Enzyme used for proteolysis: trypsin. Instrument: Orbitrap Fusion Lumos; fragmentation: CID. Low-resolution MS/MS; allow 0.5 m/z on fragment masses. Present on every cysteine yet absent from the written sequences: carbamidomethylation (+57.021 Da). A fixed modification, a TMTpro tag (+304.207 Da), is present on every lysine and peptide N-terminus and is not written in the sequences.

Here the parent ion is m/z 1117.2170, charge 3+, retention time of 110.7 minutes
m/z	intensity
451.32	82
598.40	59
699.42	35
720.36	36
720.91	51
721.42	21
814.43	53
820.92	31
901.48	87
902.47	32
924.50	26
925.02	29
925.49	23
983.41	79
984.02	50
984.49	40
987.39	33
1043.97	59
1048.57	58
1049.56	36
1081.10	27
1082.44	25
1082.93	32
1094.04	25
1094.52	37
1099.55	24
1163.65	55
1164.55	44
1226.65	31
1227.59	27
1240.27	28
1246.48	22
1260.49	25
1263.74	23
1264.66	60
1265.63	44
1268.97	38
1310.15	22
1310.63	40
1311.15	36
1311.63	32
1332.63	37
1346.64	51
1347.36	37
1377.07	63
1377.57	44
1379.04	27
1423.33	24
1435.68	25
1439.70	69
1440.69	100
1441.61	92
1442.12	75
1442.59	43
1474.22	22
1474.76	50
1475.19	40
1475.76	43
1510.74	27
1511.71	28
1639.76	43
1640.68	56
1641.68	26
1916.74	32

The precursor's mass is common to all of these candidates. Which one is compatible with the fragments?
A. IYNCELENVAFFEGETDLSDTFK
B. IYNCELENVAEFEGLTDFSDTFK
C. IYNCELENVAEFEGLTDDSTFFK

(B)
Looking at matched b and y ions, we get 9 for A, 14 for B and 11 for C.

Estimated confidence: 99%
Peak labels:
451.32	y1
598.40	y2
699.42	y3
814.43	y4
901.48	y5
902.47	y5 isotope
987.39	b14 2+
1043.97	b15 2+
1048.57	y6
1049.56	y6 isotope
1094.52	b16 2+
1163.65	y7
1164.55	y7 isotope
1226.65	b7
1227.59	b7 isotope
1264.66	y8
1265.63	y8 isotope
1268.97	b19 2+
1377.07	b21 2+
1377.57	y9
1439.70	b9
1510.74	b10
1511.71	b10 isotope
1639.76	b11